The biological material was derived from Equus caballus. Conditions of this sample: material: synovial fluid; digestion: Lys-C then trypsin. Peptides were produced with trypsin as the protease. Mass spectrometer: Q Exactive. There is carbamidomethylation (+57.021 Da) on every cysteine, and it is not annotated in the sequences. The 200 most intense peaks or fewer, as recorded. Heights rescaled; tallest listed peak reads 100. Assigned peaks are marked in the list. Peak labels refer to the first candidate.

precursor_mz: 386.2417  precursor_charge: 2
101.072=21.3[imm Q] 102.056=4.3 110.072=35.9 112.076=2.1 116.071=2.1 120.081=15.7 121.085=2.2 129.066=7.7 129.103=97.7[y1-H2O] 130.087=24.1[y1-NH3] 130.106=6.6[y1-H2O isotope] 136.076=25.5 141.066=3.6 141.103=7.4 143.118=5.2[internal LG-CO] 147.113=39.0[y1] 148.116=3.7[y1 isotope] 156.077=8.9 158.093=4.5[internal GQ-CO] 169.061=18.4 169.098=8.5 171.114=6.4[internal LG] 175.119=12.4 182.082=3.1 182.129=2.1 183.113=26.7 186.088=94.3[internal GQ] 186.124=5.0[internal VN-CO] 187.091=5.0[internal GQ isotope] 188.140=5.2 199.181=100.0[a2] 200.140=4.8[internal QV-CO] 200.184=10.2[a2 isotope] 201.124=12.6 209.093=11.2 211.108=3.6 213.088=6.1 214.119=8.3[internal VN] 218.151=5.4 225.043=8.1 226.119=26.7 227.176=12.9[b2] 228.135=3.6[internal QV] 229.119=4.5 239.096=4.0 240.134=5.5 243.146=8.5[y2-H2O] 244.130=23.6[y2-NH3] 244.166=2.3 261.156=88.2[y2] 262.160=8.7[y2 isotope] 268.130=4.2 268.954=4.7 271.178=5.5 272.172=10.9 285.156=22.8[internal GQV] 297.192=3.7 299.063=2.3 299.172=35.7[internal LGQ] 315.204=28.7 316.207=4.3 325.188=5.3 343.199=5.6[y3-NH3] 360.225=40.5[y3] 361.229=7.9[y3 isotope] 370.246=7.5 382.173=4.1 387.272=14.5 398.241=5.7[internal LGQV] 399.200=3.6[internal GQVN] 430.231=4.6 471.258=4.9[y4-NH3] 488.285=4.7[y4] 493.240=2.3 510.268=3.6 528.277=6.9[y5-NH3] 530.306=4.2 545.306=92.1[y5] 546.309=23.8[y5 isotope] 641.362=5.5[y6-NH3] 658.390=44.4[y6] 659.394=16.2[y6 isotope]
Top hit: ILGQVNK
Certainty: 99%
Precursor mass error: +4.9 ppm
Cleavages seen: 6 of 6
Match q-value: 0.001
Source protein: Complement C5 (C5, A0A9L0RMF3)
Residues: 1085-1091
Protein's organism: Equus caballus
Observed mass: 770.469 Da
Stretches of unproven order: none